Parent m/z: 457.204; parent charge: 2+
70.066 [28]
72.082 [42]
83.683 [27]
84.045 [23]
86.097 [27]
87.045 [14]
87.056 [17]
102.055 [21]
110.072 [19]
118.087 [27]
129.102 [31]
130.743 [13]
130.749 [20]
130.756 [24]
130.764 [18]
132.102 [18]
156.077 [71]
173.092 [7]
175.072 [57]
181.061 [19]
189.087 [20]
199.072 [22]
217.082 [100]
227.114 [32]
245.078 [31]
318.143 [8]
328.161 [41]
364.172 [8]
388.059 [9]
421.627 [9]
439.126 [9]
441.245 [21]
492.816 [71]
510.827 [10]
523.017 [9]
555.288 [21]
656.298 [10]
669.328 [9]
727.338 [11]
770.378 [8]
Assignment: DENNLTAH, probability 99%
Modifications: none | Chemical formula: C36H56N12O16 | Theoretical neutral mass: 912.3937 Da | Backbone bonds with an ion: 6 of 7 | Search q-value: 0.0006 | From protein: Alkyldihydroxyacetonephosphate synthase, peroxisomal (AGPS, O00116) | Position in protein: 270-277 | Protein's organism: Homo sapiens | Neutral mass: 912.393 Da | Order not shown by the fragments: D1-E2
Peak assignments: imm(E-18) at 84.05, imm(L/I) at 86.10, imm(N) at 87.06, imm(E) at 102.06, imm(H) at 110.07, y1 at 156.08, a2 at 217.08, y2 at 227.11, b2 at 245.08, y3 at 328.16, y4 at 441.25, y5 at 555.29, y6 at 669.33

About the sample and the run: The specimen is from Homo sapiens. Recorded for this sample: material: lung tumor tissue; clinical group: non-small cell lung carcinoma; extract: MHC class I immunoprecipitation (W6/32), eluted peptides. The workflow contained no protease digestion step. For these measurements the instrument was orbitrap.